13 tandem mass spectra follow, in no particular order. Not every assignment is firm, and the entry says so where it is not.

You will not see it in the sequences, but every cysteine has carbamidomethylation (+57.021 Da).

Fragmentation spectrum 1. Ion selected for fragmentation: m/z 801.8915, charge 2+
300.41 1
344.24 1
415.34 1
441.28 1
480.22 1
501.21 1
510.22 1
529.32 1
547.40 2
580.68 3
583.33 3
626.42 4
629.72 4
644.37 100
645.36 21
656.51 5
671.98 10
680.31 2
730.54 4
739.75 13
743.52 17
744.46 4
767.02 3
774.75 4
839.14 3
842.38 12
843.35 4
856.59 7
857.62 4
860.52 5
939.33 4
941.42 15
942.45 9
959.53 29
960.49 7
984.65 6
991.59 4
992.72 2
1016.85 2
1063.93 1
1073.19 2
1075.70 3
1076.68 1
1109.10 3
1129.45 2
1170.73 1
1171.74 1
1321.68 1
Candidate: ESDTWQLVPSQQGK (confidence 0.90)
Bonds covered: 5 of 13; Organism: Mus musculus; Observed mass: 1601.768 Da
Fragment matches:
- y6+, 644.37
- b8+, 959.53
- y6+ 13C, 645.36
- y7+, 743.52
- b8-H2O+, 941.42
- b7-H2O+, 842.38
- b8-H2O+ 13C, 942.45
- b8+ 13C, 960.49
- y8+, 856.59
- y9+, 984.65
- b7+, 860.52
- y8+ 13C, 857.62
- y7+ 13C, 744.46
- b6-NH3+, 730.54
- y6-H2O+, 626.42
- y5+, 547.40

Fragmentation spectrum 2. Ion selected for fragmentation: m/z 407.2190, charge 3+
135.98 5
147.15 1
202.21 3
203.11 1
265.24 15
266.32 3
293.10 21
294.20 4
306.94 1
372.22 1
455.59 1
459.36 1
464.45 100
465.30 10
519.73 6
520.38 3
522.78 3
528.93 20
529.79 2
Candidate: EYNALVAQGVR (confidence 0.45)
Observed mass: 1218.635 Da
Fragment matches:
- y9++, 464.45
- b2+, 293.10
- a2+, 265.24
- imm. Y, 135.98

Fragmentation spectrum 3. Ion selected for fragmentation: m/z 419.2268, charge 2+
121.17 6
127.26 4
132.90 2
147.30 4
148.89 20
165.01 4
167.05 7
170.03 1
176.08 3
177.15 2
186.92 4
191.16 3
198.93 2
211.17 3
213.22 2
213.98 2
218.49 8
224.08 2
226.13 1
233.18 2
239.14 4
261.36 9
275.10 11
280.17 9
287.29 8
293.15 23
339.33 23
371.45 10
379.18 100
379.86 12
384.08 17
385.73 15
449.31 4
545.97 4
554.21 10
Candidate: FLQSSQK (confidence 0.60)
Observed mass: 836.439 Da
Fragment matches:
- y2+, 275.10
- b3-H2O+, 371.45
- b2+, 261.36
- y1+, 147.30
- y4+, 449.31

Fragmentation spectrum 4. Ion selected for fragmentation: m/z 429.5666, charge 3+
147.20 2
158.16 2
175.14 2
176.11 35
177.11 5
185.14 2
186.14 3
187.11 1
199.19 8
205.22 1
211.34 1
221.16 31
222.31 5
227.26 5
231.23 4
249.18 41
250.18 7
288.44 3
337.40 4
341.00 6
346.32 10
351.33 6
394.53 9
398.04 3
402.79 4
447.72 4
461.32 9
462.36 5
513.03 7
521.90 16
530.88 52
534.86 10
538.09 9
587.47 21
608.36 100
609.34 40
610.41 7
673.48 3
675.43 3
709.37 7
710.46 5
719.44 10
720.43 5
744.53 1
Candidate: LLGHGNSGSIFGK (confidence 0.99)
Bonds covered: 5 of 12; Organism: Mus musculus; Observed mass: 1285.678 Da
Fragment matches:
- y6+, 608.36
- y11++, 530.88
- y6+ 13C, 609.34
- y3++, 176.11
- y12++, 587.47
- y11-H2O++, 521.90
- b8-NH3+, 719.44
- b5-NH3+, 461.32
- a2+, 199.19
- y3+, 351.33
- b2+, 227.26
- b8-NH3+ 13C, 720.43
- y2-H2O+, 186.14
- y1+, 147.20

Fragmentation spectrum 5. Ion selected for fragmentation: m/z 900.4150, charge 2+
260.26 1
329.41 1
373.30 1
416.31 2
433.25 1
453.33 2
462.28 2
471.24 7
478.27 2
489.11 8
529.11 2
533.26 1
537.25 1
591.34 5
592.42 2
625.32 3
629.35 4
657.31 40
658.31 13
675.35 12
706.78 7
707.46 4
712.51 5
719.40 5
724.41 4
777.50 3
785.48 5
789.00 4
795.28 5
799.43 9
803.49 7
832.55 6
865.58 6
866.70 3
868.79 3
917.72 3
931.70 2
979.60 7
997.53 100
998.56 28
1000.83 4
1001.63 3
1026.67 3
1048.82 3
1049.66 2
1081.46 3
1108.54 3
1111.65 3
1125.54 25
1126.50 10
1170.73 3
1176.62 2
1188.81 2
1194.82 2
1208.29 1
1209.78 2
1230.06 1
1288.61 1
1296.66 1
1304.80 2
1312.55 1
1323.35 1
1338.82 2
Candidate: [-17.0265]-QLYTWQPTSSFSDTR (confidence 0.99)
Bonds covered: 7 of 14; Organism: Mus musculus; Observed mass: 1798.815 Da
Fragment matches:
- y9+, 997.53
- b5-H2O+, 657.31
- y9+ 13C, 998.56
- y10+, 1125.54
- b5+, 675.35
- y10+ 13C, 1126.50
- y7+, 799.43
- b4+, 489.11
- y9-H2O+, 979.60
- b4-H2O+, 471.24
- b6+, 803.49
- b6-H2O+, 785.48
- y6+, 712.51
- y5+, 625.32
- y10-NH3+, 1108.54
- b11-H2O+, 1304.80
- y4+, 478.27

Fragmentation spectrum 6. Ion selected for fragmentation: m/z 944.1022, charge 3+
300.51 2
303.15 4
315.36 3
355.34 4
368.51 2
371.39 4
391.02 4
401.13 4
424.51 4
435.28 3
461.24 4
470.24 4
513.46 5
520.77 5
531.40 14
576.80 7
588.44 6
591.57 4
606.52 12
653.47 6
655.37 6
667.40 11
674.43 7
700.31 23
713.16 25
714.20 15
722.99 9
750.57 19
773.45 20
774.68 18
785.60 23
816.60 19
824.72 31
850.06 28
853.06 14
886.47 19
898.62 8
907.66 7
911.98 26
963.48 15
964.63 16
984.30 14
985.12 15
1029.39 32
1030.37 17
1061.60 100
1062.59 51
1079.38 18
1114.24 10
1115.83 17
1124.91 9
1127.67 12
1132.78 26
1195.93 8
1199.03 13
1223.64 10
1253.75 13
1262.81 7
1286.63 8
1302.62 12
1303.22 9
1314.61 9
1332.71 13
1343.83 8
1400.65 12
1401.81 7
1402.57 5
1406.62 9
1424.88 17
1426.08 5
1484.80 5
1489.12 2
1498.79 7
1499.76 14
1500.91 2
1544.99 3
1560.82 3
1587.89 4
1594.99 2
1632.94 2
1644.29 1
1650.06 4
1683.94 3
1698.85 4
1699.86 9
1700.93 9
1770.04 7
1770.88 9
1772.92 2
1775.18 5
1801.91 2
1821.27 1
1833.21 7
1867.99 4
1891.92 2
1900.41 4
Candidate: DGFGDNPLFYCLVAEAPSEQTESGVK (confidence 0.90)
Bonds covered: 10 of 25; Organism: Mus musculus; Observed mass: 2829.285 Da
Fragment matches:
- y10+, 1061.60
- y10+ 13C, 1062.59
- b15++, 850.06
- y11+, 1132.78
- b14++, 785.60
- b8+, 816.60
- y9+, 964.63
- b9+, 963.48
- y10++, 531.40
- y16++, 853.06
- y13+, 1332.71
- b6+, 606.52
- b16+ 13C, 1770.88
- b11+, 1286.63
- b13+, 1498.79
- b16+, 1770.04
- b6-H2O+, 588.44
- y17+, 1867.99
- b15+, 1698.85
- y15+, 1544.99

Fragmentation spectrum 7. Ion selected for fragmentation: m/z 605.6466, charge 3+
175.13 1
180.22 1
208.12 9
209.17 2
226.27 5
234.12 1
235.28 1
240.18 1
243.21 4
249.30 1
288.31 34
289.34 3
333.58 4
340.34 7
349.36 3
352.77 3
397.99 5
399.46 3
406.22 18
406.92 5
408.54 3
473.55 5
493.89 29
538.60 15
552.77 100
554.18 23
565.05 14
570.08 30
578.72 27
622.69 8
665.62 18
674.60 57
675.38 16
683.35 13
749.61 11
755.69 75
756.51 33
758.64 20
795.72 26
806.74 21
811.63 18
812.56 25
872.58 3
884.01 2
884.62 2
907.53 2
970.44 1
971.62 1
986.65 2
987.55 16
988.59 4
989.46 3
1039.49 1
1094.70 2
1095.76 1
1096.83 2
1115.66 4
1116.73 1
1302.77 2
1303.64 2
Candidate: QPNQPRPADKEHELR (confidence 0.99)
Bonds covered: 8 of 14; Organism: Mus musculus; Observed mass: 1813.918 Da
Fragment matches:
- b13-H2O++, 755.69
- y11++, 674.60
- y2+, 288.31
- b9-H2O++, 493.89
- y13++, 795.72
- y4+, 554.18
- y6+, 811.63
- y6++, 406.22
- b9-NH3+, 987.55
- y5+, 683.35
- b2-H2O+, 208.12
- b3+, 340.34
- b2+, 226.27
- b10-NH3+, 1115.66
- b9-NH3+ 13C, 988.59
- y3-H2O+, 399.46
- b8-NH3+, 872.58
- y9+, 1094.70
- b10-NH3+ 13C, 1116.73
- y9+ 13C, 1095.76

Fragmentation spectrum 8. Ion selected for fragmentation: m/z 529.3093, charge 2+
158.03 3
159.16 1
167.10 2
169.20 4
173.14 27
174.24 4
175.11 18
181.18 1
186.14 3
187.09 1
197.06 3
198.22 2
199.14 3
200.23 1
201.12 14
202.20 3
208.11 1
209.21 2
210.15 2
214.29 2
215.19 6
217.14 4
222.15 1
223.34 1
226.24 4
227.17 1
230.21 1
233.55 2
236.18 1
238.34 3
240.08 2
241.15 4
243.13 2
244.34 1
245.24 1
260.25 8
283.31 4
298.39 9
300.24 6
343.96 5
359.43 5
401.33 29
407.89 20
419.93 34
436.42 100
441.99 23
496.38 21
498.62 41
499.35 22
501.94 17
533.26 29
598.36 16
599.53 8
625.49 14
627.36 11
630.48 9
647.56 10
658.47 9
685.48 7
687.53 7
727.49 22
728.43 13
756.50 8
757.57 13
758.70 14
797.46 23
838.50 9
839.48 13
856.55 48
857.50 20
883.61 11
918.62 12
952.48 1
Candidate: VTVAEVQRR (confidence 0.95)
Bonds covered: 5 of 8; Observed mass: 1056.604 Da
Fragment matches:
- a2+, 173.14
- b7+, 727.49
- y7+, 857.50
- y1+, 175.11
- b2+, 201.12
- y7-H2O+, 839.48
- b7+ 13C, 728.43
- b8+, 883.61
- y5+, 687.53
- b3+, 300.24
- y1-NH3+, 158.03

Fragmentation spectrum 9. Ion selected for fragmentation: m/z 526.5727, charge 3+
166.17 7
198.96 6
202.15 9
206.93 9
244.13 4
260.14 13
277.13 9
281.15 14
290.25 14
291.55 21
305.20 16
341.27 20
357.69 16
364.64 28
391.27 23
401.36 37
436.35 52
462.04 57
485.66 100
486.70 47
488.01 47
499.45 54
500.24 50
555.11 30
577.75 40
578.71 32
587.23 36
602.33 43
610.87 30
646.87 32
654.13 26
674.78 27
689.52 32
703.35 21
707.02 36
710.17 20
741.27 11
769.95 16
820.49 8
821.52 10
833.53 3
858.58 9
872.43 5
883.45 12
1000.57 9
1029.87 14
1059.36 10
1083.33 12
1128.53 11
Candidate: M[+15.9949]EELHSQEM[+15.9949]QKR (confidence 0.85)
Bonds covered: 6 of 11; Organism: Mus musculus; Observed mass: 1576.696 Da
Fragment matches:
- y7++, 462.04
- b7++, 436.35
- y9++, 587.23
- y11-H2O++ or y5+, 707.02
- b4++ or b2-NH3+, 260.14
- y8+, 1059.36
- b8+, 1000.57
- b2+, 277.13

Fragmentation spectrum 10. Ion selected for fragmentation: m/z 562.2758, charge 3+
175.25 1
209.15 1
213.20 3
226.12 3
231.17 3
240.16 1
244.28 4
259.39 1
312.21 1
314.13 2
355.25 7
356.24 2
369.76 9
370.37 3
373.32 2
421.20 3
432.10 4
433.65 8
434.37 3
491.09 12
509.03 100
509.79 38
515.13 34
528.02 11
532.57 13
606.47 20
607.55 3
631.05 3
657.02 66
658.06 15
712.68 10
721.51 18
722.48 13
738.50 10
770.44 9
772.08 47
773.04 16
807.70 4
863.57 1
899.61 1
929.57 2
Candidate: AATETTEDKPLESHR (confidence 0.99)
Bonds covered: 8 of 14; Organism: Mus musculus; Observed mass: 1683.806 Da
Fragment matches:
- y11++, 657.02
- y13++, 772.08
- y13+++, 515.13
- y10++, 606.47
- y12++ or y6-NH3+, 721.51
- y6+, 738.50
- y12-H2O++, 712.68
- y6++, 369.76
- y7++, 433.65
- b4-H2O+, 355.25
- y14++, 807.70
- b3+, 244.28
- b3-H2O+, 226.12
- b4-H2O+ 13C, 356.24
- b4+, 373.32
- y1+, 175.25

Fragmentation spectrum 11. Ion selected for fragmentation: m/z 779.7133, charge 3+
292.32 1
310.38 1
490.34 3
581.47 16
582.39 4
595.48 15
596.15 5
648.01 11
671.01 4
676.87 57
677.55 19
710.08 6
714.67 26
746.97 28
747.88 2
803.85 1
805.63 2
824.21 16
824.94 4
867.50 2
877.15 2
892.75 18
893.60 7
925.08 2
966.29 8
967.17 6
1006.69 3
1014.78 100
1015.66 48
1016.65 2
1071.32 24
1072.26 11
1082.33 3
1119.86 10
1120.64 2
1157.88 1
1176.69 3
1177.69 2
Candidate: VPLPFHVEQEAREGEEWER (confidence 0.99)
Bonds covered: 10 of 18; Organism: Mus musculus; Observed mass: 2336.118 Da
Fragment matches:
- y16++, 1014.78
- y16+++, 676.87
- y18+++, 746.97
- y17+++, 714.67
- y17++, 1071.32
- y14++, 892.75
- y9++, 581.47
- y13++, 824.21
- y14+++, 595.48
- y18++, 1119.86
- y15++, 966.29
- y11++, 710.08
- b18++, 1082.33
- b10+, 1176.69
- y3+, 490.34
- b10+ 13C, 1177.69

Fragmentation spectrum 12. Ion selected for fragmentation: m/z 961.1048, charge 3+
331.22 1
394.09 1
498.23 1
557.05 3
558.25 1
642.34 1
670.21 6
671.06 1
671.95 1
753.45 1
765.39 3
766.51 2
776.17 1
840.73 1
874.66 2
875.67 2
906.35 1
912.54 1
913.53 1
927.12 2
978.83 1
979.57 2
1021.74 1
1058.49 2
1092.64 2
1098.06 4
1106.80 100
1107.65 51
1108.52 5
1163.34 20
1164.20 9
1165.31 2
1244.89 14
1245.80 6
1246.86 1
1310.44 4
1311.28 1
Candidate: DFMYLPSAAGENGSQQSWFPAVGHER (confidence 0.90)
Bonds covered: 5 of 25; Organism: Mus musculus; Observed mass: 2880.293 Da
Fragment matches:
- y21++, 1106.80
- y22++, 1163.34
- y23++, 1244.89
- b5+, 670.21
- y24++, 1310.44
- y7+, 765.39
- b4+, 557.05
- y7+ 13C, 766.51
- b4+ 13C, 558.25
- b5+ 13C, 671.06

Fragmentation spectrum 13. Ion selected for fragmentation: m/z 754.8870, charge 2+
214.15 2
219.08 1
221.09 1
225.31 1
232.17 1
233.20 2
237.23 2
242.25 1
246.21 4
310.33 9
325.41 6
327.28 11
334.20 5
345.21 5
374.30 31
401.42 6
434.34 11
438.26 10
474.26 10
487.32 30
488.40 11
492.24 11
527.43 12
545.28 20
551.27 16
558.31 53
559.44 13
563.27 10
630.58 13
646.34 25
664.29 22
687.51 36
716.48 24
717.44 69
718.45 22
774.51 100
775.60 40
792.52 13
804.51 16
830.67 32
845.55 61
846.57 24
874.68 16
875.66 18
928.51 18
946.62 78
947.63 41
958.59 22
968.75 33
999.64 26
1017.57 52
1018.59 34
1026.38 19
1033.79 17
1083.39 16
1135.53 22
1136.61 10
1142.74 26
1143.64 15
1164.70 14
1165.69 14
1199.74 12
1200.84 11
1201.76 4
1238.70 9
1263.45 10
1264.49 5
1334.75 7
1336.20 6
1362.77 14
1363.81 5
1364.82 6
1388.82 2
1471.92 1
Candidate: SGSLFATASEALQAR (confidence 0.99)
Bonds covered: 13 of 14; Organism: Mus musculus; Observed mass: 1507.759 Da
Fragment matches:
- y7+, 774.51
- y9+, 946.62
- b8-H2O+, 717.44
- y8+, 845.55
- y5+, 558.31
- y10+, 1017.57
- y9+ 13C, 947.63
- y7+ 13C, 775.60
- y6+, 687.51
- y10+ 13C, 1018.59
- y3+, 374.30
- y4+, 487.32
- y10-H2O+, 999.64
- b7-H2O+, 646.34
- y8+ 13C, 846.57
- b12+, 1135.53
- b8-H2O+ 13C, 718.45
- b7+, 664.29
- b6-H2O+, 545.28
- y9-H2O+, 928.51
- b9-H2O+, 804.51
- y11+, 1164.70
- y5+ 13C, 559.44
- y12-H2O++, 630.58
- b5+, 492.24
- b4-H2O+, 327.28
- y4+ 13C, 488.40
- b13+, 1263.45
- b12+ 13C, 1136.61
- b5-H2O+, 474.26
- b6+, 563.27
- b14+, 1334.75
- y13+, 1364.82
- b4+, 345.21
- b13+ 13C, 1264.49
- y2+, 246.21
- b3-H2O+, 214.15
- b3+, 232.17

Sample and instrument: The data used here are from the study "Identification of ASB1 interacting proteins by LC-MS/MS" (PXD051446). Origin (species): Mus musculus. Proteins interacting with ASB1 (ankyrin repeat and SOCS box-containing 1) in mouse testes were identified by immunoprecipitation with an anti-ASB1 antibody followed by LC-MS/MS and label-free quantification. Two independent IP repeats were analysed. Digestion protease: trypsin. Note that the instrument was LTQ Orbitrap Velos. Fragment m/z values are accurate only to about 0.5.